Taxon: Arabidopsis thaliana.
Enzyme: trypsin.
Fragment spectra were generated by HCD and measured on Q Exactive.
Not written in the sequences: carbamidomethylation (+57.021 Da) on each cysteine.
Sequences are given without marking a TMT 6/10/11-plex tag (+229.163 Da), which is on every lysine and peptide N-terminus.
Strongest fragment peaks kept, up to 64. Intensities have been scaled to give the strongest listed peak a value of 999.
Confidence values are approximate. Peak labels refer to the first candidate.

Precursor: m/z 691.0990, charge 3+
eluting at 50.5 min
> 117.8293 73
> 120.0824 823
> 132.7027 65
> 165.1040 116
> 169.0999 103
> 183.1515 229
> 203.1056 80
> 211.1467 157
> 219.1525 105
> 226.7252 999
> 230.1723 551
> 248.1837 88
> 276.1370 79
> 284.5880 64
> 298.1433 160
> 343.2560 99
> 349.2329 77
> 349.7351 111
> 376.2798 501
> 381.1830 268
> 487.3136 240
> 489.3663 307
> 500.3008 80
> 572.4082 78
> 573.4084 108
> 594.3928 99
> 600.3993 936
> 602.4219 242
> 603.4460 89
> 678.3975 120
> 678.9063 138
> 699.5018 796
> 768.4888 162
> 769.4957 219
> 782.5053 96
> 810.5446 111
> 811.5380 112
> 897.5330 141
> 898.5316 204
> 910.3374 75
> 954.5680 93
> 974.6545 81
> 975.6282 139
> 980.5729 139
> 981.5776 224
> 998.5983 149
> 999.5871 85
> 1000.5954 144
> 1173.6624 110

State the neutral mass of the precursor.
2070.275 Da, where the mass equals 3 times (m/z − 1.00728).

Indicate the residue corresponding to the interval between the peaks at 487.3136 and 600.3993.
They sit 113.0857 apart, and that matches leucine or isoleucine (L/I) (residue mass 113.0841).

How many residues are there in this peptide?
The peptide has 15 residues.

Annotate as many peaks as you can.
376.2798: y1+ +K, 489.3663: y2+ +L, 699.5018: y4+ +PL, 343.2560: b1+ +L, 487.3136: b3+ +SG, 600.3993: b4+ +L, 768.4888: b6+ +PA, 897.5330: b7+ +E, 998.5983: b8+ +T, 810.5446: y5-NH3+, 678.9063: y10-H2O++, 980.5729: b8-H2O+, 572.4082: a4+, 169.0999: int. PA, 183.1515: int. LP-CO, 211.1467: int. LP, 276.1370: int. FQ, 298.1433: int. PAE, 120.0824: F immonium, 230.1723: intact tag, 811.5380: y5-NH3+ isotope, 999.5871: b8+ isotope

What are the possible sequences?
LSGLPAETVFQPLLK
Est. probability: 0.99